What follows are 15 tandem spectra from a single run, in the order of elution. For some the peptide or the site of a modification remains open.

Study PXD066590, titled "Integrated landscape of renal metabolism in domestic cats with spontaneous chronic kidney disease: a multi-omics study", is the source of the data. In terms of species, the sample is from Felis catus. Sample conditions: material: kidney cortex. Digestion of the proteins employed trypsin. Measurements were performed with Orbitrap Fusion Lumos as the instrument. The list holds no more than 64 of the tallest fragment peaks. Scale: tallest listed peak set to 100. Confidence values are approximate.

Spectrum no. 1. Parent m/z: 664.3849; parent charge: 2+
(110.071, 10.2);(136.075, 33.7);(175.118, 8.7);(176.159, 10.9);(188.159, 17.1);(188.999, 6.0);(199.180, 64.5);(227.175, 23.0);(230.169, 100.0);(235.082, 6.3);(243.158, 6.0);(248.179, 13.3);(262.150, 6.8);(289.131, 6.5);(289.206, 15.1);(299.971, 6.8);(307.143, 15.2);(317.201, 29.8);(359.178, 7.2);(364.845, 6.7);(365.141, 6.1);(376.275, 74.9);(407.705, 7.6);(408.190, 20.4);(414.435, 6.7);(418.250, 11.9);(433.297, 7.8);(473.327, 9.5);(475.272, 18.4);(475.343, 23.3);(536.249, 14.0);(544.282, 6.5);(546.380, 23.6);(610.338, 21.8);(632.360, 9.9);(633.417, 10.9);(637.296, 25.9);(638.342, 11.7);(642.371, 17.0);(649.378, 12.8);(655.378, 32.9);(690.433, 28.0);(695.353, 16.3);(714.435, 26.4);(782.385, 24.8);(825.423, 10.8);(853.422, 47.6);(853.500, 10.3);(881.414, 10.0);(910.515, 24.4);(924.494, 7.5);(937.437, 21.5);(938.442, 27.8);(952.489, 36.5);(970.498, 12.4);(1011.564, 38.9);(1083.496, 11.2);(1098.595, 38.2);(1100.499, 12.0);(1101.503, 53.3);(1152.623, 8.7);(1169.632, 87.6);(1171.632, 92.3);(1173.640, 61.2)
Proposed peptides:
#1 (tmt)-STGYGSAVK(tmt) (99%)
Formula: C53[13C]8H100N12[15N]2O18; Matched intensity: 42%; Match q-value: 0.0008; Cleavage: one end was not made by the enzyme
Labelled peaks: 376.275 y1, 475.343 y2, 546.380 y3, 633.417 y4, 690.433 y5, 853.500 y6, 910.515 y7, 1011.564 y8, 317.201 b1, 418.250 b2, 475.272 b3, 695.353 b5, 782.385 b6, 853.422 b7, 952.489 b8, 289.206 a1, 825.423 a7, 924.494 a8, 655.378 p-H2O++, 136.075 Imm-Y, 230.169 whole tag

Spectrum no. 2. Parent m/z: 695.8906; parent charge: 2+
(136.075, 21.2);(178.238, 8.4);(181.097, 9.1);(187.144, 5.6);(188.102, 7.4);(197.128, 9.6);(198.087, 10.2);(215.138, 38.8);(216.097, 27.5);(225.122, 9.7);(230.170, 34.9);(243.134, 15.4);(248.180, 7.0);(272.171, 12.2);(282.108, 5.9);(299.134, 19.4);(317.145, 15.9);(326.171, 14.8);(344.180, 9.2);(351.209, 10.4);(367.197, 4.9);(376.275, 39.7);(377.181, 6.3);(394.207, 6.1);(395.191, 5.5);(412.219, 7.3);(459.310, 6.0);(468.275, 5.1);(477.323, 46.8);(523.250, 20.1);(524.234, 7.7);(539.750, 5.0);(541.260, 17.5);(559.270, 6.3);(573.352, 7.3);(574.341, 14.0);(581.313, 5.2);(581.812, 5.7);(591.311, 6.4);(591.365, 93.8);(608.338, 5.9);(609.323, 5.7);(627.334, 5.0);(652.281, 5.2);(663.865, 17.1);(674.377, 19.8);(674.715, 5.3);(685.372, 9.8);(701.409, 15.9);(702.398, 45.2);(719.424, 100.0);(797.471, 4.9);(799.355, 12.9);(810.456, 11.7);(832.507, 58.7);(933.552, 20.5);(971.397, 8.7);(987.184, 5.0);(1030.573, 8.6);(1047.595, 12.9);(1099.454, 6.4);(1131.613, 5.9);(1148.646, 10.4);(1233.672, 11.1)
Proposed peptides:
#1 ELTNTLQNTK(tmt) (99%)
Formula: C56[13C]4H104N15[15N]O21; Matched intensity: 70%; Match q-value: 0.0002
Labelled peaks: 376.275 y1, 477.323 y2, 591.365 y3, 719.424 y4, 832.507 y5, 933.552 y6, 1047.595 y7, 1148.646 y8, 243.134 b2, 344.180 b3, 559.270 b5, 459.310 y2-H2O, 573.352 y3-H2O, 574.341 y3-NH3, 701.409 y4-H2O, 702.398 y4-NH3, 1030.573 y7-NH3, 1131.613 y8-NH3, 225.122 b2-H2O, 326.171 b3-H2O, 541.260 b5-H2O, 215.138 a2, 188.102 int. TN-CO, 198.087 int. TN-H2O, 216.097 int. TN, 299.134 int. TNT-H2O, 317.145 int. TNT, 230.170 whole tag

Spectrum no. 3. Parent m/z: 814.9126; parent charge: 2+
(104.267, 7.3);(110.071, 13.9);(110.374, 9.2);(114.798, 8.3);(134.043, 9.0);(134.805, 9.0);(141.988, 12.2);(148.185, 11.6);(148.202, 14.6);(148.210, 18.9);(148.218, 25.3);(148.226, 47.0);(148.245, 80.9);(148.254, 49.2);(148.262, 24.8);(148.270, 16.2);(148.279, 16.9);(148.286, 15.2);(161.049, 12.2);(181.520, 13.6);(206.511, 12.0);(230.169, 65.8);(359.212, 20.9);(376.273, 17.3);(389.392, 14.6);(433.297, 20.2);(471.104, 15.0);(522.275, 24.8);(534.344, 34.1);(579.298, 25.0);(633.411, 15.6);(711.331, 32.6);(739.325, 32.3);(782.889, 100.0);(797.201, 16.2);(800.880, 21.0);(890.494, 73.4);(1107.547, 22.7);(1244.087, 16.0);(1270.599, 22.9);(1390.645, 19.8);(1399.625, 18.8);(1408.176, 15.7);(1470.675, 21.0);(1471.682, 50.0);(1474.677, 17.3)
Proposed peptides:
#1 (tmt)-EYGC(cam)PC(cam)VTGK(tmt) (99%)
Formula: C64[13C]8H115N15[15N]2O21S2; Matched intensity: 35%; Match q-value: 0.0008
Labelled peaks: 376.273 y1, 433.297 y2, 534.344 y3, 633.411 y4, 890.494 y6, 1107.547 y8, 1270.599 y9, 359.212 b1, 522.275 b2, 579.298 b3, 739.325 b4, 711.331 a4, 230.169 whole tag

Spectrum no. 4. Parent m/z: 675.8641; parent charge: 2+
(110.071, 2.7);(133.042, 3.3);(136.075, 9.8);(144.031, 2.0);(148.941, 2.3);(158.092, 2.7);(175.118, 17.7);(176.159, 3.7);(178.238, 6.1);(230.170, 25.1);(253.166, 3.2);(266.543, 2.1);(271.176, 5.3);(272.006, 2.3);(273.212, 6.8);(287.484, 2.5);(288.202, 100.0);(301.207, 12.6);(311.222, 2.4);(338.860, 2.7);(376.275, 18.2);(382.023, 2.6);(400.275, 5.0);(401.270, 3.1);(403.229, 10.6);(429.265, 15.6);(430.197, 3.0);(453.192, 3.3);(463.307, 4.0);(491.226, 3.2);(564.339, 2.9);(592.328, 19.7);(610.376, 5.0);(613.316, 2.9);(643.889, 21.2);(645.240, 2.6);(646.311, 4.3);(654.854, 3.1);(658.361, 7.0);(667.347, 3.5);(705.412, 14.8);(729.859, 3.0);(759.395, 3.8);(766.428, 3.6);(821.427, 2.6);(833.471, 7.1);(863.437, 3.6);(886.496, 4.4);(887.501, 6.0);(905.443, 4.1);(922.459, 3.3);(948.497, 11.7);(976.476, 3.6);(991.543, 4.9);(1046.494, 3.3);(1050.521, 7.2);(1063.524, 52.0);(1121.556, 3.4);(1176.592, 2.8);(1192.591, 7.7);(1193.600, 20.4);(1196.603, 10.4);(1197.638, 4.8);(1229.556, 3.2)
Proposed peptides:
#1 (tmt)-AQYLQN(deam)DIR (98%)
Formula: C56[13C]4H96N15[15N]O19; Matched intensity: 63%; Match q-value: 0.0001
Labelled peaks: 175.118 y1, 288.202 y2, 403.229 y3, 646.311 y5, 759.395 y6, 922.459 y7, 1050.521 y8, 301.207 b1, 429.265 b2, 592.328 b3, 705.412 b4, 833.471 b5, 948.497 b6, 1063.524 b7, 158.092 y1-NH3, 271.176 y2-NH3, 1046.494 b7-NH3, 273.212 a1, 401.270 a2, 564.339 a3, 667.347 p-NH3++, 136.075 Imm-Y, 230.170 whole tag

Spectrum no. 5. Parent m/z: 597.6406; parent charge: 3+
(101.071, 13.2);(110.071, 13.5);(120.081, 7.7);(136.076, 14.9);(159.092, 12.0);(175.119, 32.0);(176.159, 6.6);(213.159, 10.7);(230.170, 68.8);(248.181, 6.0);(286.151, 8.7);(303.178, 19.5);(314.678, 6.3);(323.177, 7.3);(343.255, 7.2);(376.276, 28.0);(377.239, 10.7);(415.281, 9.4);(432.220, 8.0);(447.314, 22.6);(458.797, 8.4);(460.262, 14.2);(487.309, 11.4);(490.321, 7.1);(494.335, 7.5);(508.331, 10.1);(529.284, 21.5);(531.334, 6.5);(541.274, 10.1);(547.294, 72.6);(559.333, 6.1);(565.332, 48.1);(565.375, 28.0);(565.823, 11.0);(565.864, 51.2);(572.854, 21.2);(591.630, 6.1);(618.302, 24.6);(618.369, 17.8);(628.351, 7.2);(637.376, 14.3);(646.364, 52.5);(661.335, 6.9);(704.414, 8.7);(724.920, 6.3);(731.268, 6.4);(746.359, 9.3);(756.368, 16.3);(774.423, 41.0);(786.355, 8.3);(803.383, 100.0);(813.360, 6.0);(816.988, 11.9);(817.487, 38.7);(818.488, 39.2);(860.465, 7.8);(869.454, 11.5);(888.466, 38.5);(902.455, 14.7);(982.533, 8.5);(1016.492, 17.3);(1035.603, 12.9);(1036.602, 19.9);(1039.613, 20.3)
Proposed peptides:
#1 (tmt)-TESVQNVGQWEQR as its M+1 isotope (99%)
Formula: C73[13C]4H121N22[15N]O26; Matched intensity: 50%; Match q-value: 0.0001
Labelled peaks: 175.119 y1, 303.178 y2, 432.220 y3, 618.302 y4, 746.359 y5, 803.383 y6, 902.455 y7, 1016.492 y8, 460.262 b2, 547.294 b3, 646.364 b4, 774.423 b5, 888.466 b6, 286.151 y2-NH3, 786.355 y6-NH3, 529.284 b3-H2O, 628.351 b4-H2O, 618.369 a4, 860.465 a6, 591.630 p-NH3+++, 101.071 Imm-Q, 159.092 Imm-W, 230.170 whole tag

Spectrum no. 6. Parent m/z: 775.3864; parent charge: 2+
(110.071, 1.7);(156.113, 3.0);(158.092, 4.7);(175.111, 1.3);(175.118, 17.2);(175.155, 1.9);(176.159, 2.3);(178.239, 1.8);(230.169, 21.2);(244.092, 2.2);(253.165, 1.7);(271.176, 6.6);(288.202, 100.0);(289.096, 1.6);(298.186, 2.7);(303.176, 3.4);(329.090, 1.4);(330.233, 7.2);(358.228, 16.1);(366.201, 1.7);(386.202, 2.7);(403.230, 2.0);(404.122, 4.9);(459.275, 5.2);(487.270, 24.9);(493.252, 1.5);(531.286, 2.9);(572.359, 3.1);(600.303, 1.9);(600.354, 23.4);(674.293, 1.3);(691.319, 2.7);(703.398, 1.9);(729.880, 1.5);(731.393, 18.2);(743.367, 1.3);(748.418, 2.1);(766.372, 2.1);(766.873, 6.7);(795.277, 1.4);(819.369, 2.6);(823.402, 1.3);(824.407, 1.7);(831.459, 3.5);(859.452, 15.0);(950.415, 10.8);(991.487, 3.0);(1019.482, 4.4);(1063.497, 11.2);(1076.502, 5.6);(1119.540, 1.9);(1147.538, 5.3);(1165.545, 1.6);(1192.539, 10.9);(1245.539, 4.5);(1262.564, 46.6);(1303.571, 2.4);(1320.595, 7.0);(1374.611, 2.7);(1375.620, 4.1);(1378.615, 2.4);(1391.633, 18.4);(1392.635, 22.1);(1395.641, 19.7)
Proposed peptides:
#1 (tmt)-QELMQC(cam)GADLR (99%)
Formula: C60[13C]4H109N18[15N]O21S2; Matched intensity: 78%; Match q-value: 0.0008; Cleavage: one end was not made by the enzyme
Labelled peaks: 175.118 y1, 288.202 y2, 403.230 y3, 531.286 y5, 691.319 y6, 819.369 y7, 950.415 y8, 1063.497 y9, 1192.539 y10, 358.228 b1, 487.270 b2, 600.354 b3, 731.393 b4, 859.452 b5, 1019.482 b6, 1076.502 b7, 1147.538 b8, 1262.564 b9, 158.092 y1-NH3, 271.176 y2-NH3, 386.202 y3-NH3, 674.293 y6-NH3, 1245.539 b9-NH3, 330.233 a1, 459.275 a2, 572.359 a3, 703.398 a4, 831.459 a5, 991.487 a6, 1119.540 a8, 766.372 p-H2O++, 766.873 p-NH3++, 244.092 int. GAD, 289.096 int. QC(cam), 404.122 int. C(cam)GAD, 230.169 whole tag

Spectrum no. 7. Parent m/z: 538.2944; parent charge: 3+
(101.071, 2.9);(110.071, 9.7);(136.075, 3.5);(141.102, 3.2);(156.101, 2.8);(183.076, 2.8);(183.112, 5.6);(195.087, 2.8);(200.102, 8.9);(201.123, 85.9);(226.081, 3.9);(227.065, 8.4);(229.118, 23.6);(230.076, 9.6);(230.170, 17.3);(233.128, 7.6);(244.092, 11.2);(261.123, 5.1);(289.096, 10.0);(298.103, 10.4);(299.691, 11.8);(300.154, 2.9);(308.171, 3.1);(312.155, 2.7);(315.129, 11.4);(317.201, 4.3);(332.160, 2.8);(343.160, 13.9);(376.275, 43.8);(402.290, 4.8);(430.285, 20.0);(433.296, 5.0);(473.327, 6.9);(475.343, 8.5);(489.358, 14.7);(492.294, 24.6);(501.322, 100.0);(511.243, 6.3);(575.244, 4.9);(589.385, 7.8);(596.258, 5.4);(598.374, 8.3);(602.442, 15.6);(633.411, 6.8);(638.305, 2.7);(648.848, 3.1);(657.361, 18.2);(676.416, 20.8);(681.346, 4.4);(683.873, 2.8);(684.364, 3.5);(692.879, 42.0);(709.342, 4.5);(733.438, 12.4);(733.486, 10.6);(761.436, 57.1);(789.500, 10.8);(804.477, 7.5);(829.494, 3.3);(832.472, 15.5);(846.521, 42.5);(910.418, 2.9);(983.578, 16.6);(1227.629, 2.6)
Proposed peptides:
#1 DLAGC(cam)IHGLSNVK(tmt) (99%)
Formula: C66[13C]4H118N19[15N]O21S; Matched intensity: 47%; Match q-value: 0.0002
Labelled peaks: 376.275 y1, 475.343 y2, 589.385 y3, 676.416 y4, 789.500 y5, 846.521 y6, 983.578 y7, 492.294 y7++, 657.361 y10++, 692.879 y11++, 229.118 b2, 300.154 b3, 829.494 y6-NH3, 648.848 y10-NH3++, 683.873 y11-H2O++, 684.364 y11-NH3++, 201.123 a2, 195.087 int. HG, 289.096 int. AGC(cam), 308.171 int. IHG, 110.071 Imm-H, 230.170 whole tag

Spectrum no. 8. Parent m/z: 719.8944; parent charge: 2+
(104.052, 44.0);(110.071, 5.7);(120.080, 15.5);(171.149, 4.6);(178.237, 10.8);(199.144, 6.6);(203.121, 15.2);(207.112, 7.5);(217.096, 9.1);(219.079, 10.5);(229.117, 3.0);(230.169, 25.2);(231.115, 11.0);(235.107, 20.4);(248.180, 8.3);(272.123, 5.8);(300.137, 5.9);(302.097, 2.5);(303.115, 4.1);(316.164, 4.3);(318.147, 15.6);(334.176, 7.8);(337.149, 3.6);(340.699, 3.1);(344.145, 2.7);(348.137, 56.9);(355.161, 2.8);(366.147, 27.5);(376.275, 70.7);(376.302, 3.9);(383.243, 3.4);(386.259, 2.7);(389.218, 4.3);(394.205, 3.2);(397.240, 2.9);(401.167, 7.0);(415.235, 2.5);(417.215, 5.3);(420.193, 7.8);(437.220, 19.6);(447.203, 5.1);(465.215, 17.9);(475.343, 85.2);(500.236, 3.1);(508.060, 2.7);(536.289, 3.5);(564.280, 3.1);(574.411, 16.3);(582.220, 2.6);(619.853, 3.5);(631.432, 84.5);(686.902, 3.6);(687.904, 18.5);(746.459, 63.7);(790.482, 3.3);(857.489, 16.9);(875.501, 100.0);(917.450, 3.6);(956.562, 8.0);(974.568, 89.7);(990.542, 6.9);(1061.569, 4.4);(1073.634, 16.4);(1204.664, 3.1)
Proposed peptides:
#1 FSMVVEDGVVK(tmt) (99%)
Formula: C62[13C]4H108N13[15N]O19S; Matched intensity: 87%; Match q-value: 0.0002
Labelled peaks: 376.275 y1, 475.343 y2, 574.411 y3, 631.432 y4, 746.459 y5, 875.501 y6, 974.568 y7, 1073.634 y8, 235.107 b2, 366.147 b3, 465.215 b4, 564.280 b5, 857.489 y6-H2O, 956.562 y7-H2O, 217.096 b2-H2O, 348.137 b3-H2O, 447.203 b4-H2O, 207.112 a2, 437.220 a4, 536.289 a5, 171.149 int. VV-CO, 199.144 int. VV, 203.121 int. MV-CO, 219.079 int. SM, 229.117 int. VE, 231.115 int. MV, 272.123 int. DGV, 300.137 int. SMV-H2O, 302.097 int. EDG, 318.147 int. SMV, 344.145 int. VED, 401.167 int. VEDG, 417.215 int. SMVV, 104.052 Imm-M, 120.080 Imm-F, 230.169 whole tag

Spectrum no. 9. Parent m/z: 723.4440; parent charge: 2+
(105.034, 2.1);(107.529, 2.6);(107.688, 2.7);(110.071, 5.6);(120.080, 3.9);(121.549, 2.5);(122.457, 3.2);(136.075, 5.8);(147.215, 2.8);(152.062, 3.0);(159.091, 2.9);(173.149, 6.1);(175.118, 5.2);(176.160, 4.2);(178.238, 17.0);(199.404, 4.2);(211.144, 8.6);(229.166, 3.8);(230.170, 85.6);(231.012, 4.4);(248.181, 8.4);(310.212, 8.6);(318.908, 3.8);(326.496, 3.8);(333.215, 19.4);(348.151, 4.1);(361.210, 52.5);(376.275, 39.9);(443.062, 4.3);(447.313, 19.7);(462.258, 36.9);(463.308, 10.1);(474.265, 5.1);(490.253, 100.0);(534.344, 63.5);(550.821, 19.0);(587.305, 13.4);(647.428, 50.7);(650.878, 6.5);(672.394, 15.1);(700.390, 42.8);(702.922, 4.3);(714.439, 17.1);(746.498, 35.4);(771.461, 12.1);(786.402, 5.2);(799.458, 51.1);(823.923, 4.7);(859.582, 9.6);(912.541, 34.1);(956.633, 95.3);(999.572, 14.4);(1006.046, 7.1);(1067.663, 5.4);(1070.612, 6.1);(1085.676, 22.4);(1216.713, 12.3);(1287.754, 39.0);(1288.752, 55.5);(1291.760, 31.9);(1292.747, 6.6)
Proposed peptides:
#1 (tmt)-MEPIVISAK(tmt) (99%)
Formula: C60[13C]8H118N12[15N]2O17S; Matched intensity: 73%; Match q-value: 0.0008; Cleavage: one end was not made by the enzyme
Labelled peaks: 376.275 y1, 447.313 y2, 534.344 y3, 647.428 y4, 746.498 y5, 859.582 y6, 956.633 y7, 1085.676 y8, 361.210 b1, 490.253 b2, 587.305 b3, 700.390 b4, 799.458 b5, 912.541 b6, 999.572 b7, 1070.612 b8, 1067.663 y8-H2O, 333.215 a1, 462.258 a2, 672.394 a4, 771.461 a5, 714.439 p-H2O++, 211.144 int. PI, 310.212 int. PIV, 230.170 whole tag

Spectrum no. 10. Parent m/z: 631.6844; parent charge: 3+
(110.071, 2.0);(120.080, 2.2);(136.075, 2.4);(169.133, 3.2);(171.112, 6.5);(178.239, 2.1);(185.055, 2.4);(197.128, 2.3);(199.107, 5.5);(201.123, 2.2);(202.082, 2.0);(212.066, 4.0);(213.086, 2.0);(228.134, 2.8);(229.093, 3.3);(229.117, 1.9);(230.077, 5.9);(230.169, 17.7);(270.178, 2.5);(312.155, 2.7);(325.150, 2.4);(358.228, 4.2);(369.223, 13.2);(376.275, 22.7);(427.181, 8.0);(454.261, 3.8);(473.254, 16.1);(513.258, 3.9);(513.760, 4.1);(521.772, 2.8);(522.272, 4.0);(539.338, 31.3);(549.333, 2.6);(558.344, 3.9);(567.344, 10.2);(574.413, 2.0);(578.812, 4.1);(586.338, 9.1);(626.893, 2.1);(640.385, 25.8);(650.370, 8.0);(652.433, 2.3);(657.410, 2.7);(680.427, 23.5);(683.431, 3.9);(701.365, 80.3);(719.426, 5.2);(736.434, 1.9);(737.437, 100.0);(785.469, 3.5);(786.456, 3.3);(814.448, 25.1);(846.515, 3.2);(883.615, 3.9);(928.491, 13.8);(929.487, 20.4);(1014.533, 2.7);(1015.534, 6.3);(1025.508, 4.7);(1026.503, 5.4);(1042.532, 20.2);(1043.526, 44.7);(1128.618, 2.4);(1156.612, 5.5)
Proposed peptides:
#1 (tmt)-QDLDINN(deam)IPTYK(tmt) (75%)
#2 (tmt)-QDLDIN(deam)NIPTYK(tmt) (20%)
Labelled peaks under the best match: 376.275 y1, 539.338 y2, 640.385 y3, 737.437 y4, 369.223 y4++, 358.228 b1, 473.254 b2, 586.338 b3, 701.365 b4, 814.448 b5, 928.491 b6, 1043.526 b7, 719.426 y4-H2O, 1025.508 b7-H2O, 558.344 a3, 786.456 a5, 171.112 int. PT-CO, 199.107 int. PT, 201.123 int. DL-CO, 202.082 int. NN(deam)-CO, 228.134 int. IN, 229.117 int. DL, 230.077 int. NN(deam), 136.075 Imm-Y, 230.169 whole tag, 1026.503 b7-H2O M+1

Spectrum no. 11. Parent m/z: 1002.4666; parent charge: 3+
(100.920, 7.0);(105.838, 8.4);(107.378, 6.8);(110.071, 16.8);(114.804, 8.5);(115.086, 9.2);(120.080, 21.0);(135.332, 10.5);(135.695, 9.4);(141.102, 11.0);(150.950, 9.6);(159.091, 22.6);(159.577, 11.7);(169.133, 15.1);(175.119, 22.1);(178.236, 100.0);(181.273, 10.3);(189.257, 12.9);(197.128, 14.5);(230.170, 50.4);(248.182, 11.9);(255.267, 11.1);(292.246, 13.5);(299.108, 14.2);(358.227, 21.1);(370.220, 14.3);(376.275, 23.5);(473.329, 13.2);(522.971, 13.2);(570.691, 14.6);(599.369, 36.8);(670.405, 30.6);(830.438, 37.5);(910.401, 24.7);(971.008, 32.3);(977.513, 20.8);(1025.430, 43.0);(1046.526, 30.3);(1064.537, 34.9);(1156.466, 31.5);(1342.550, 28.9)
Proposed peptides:
#1 (tmt)-QLQAC(cam)FSISDSPVWMDSSTTAQC(cam)R as its M+1 isotope (90%)
Formula: C123[13C]4H199N34[15N]O43S3; Matched intensity: 55%; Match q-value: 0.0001
Labelled peaks: 175.119 y1, 910.401 y8, 1025.430 y9, 1156.466 y10, 1342.550 y11, 358.227 b1, 599.369 b3, 670.405 b4, 830.438 b5, 977.513 b6, 1064.537 b7, 1046.526 b7-H2O, 169.133 int. PV-CO, 197.128 int. PV, 120.080 Imm-F, 159.091 Imm-W, 230.170 whole tag

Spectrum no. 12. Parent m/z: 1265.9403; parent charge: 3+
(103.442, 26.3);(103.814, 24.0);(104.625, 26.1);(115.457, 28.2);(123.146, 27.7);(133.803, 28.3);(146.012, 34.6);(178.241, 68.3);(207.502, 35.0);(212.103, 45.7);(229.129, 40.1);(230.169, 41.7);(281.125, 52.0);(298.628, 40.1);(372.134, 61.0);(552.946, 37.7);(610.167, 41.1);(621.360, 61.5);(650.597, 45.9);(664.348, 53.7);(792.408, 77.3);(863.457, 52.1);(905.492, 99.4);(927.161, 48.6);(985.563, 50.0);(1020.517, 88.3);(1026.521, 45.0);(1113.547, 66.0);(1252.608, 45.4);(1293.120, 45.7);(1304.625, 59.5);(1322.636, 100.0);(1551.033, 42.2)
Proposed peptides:
#1 (tmt)-SEFAQIDTSNPNC(cam)VVIADAGESFSYQNMNK(tmt) as its M+1 isotope (90%)
Formula: C157[13C]8H254N40[15N]2O56S2; Matched intensity: 52%; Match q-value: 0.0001
Labelled peaks: 621.360 y3, 863.457 y5, 1026.521 y6, 1113.547 y7, 664.348 b4, 792.408 b5, 905.492 b6, 1020.517 b7, 1322.636 b10, 1304.625 b10-H2O, 212.103 int. NP, 372.134 int. PNC(cam), 230.169 whole tag

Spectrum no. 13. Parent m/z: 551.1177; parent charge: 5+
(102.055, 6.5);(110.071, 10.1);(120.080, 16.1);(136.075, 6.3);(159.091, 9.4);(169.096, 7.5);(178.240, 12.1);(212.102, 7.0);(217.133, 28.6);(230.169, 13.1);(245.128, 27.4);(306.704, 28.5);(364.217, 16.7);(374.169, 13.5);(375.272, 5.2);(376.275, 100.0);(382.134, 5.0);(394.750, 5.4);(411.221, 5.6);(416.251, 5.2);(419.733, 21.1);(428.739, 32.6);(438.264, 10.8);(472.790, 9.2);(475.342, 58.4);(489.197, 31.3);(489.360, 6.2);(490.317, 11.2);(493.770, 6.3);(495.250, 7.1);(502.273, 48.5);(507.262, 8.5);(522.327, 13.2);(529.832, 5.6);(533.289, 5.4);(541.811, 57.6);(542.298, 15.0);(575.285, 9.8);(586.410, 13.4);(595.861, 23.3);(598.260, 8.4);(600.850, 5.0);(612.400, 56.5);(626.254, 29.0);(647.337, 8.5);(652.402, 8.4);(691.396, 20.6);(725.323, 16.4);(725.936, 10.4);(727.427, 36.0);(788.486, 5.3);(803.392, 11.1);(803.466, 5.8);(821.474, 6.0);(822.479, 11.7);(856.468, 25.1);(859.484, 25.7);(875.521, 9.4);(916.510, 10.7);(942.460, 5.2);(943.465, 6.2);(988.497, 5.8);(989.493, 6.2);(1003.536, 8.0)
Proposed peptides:
#1 (tmt)-K(tmt)EDLVFIFWAPEC(cam)APLK(tmt) as its M+1 isotope (99%)
Formula: C123[13C]12H207N24[15N]3O31S; Matched intensity: 22%; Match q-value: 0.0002
Labelled peaks: 376.275 y1, 489.360 y2, 586.410 y3, 416.251 b3++, 472.790 b4++, 522.327 b5++, 595.861 b6++, 652.402 b7++, 725.936 b8++, 102.055 Imm-E, 120.080 Imm-F, 159.091 Imm-W, 230.169 whole tag

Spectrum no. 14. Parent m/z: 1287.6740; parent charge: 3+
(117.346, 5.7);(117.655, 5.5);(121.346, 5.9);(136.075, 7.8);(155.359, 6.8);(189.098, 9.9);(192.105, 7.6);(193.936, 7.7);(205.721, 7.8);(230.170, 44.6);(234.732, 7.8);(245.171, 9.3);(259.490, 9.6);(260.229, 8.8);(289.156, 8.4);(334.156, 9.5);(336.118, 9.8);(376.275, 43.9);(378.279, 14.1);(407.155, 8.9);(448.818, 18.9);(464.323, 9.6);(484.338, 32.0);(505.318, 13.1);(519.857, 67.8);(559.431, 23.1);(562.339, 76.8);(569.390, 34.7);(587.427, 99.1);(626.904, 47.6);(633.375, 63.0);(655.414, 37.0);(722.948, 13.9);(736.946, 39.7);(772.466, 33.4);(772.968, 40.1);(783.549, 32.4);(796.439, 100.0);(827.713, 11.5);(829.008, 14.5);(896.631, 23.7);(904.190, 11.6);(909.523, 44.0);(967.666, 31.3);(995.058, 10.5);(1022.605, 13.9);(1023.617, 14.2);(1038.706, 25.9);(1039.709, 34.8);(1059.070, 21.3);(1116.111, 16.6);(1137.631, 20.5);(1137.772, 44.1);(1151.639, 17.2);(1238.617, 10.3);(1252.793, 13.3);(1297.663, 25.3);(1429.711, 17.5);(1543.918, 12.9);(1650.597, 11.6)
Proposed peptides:
#1 (tmt)-K(tmt)PVIAAVN(deam)GYALGGGC(cam)ELAMMC(cam)DIIYAGEK(tmt) as its M+1 isotope (90%)
Formula: C162[13C]12H282N37[15N]3O49S4; Matched intensity: 83%
Labelled peaks: 376.275 y1, 505.318 y2, 562.339 y3, 633.375 y4, 796.439 y5, 909.523 y6, 1022.605 y7, 1137.631 y8, 1297.663 y9, 587.427 b1, 783.549 b3, 896.631 b4, 448.818 b4++, 967.666 b5, 484.338 b5++, 1038.706 b6, 519.857 b6++, 1137.772 b7, 569.390 b7++, 1252.793 b8, 626.904 b8++, 655.414 b9++, 736.946 b10++, 1543.918 b11, 772.466 b11++, 829.008 b12++, 1059.070 b17++, 559.431 a1, 336.118 int. N(deam)GY, 407.155 int. N(deam)GYA, 136.075 Imm-Y, 230.170 whole tag, 772.968 b11++ M+1, 1023.617 y7 M+1, 1039.709 b6 M+1

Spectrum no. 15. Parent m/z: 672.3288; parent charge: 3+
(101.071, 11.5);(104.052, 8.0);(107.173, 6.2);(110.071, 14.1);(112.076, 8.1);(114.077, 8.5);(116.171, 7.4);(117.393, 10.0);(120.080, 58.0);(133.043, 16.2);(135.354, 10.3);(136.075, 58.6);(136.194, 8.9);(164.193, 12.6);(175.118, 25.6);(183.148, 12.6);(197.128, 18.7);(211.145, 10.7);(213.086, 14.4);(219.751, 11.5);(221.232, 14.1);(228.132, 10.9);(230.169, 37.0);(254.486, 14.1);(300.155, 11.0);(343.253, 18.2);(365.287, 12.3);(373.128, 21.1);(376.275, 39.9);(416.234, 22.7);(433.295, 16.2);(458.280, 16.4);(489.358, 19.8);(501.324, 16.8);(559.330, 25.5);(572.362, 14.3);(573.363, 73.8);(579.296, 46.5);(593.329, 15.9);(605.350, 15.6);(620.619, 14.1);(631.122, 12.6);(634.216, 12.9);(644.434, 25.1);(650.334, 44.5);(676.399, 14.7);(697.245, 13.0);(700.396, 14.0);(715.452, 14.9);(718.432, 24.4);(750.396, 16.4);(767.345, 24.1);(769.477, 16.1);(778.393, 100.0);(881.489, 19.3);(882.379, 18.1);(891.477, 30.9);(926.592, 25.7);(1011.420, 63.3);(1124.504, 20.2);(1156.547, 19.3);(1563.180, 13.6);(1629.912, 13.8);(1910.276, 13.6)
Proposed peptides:
#1 (tmt)-ADYAQLLEDMQN(deam)AFR (80%)
#2 (tmt)-ADYAQLLEDMQ(deam)NAFR (20%)
Labelled peaks under the best match: 175.118 y1, 767.345 y6, 882.379 y7, 1011.420 y8, 1124.504 y9, 416.234 b2, 579.296 b3, 650.334 b4, 778.393 b5, 891.477 b6, 750.396 a5, 101.071 Imm-Q, 104.052 Imm-M, 120.080 Imm-F, 136.075 Imm-Y, 230.169 whole tag